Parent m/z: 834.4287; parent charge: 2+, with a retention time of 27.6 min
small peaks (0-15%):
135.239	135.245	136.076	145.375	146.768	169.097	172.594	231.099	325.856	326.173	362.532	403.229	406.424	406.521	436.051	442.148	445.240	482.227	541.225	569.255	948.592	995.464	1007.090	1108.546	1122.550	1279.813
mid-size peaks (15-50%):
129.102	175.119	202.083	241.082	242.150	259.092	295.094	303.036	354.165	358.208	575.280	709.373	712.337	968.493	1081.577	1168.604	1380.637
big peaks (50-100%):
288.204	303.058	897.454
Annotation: 175.119 y_1+ +R, 288.204 y_2+ +L, 403.229 y_3+ +D, 575.280 y_5+ +GD, 712.337 y_6+ +H, 897.454 y_8+ +GK, 968.493 y_9+ +A, 1081.577 y_10+ +L, 1168.604 y_11+ +S, 259.092 b_2+ +EE, 1380.637 b_13+, 241.082 b_2-H2O+, 354.165 b_3-H2O+, 482.227 b_4-H2O+, 569.255 b_5-H2O+, 231.099 a_2+, 242.150 internal LQ
Peptide call: EELQSLAGKHGDDLR
Confidence: probable
Other candidates: none
PTMs: none
Precursor error: +9.2 ppm
Explained intensity: 54%
Bond coverage: 10 of 14
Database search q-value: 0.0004
Protein: Keratin, type II cytoskeletal 8 (KRT8, P05787)
Residues: 287-301
Species: Homo sapiens
Neutral mass: 1666.843 Da
Order not shown by the fragments: L3-Q4, G8-K9, G11-D12

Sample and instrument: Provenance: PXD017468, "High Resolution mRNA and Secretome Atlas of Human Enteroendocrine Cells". Biological source: Homo sapiens. The sample: material: organoid conditioned medium; treatment: forskolin; dose: 10 µM; time: 24 h secretion after 5 days differentiation; extract: 10 kDa filtrate, endogenous peptides. Digestion was done with trypsin. Peptides were fragmented with HCD and the spectra were recorded on Q Exactive HF.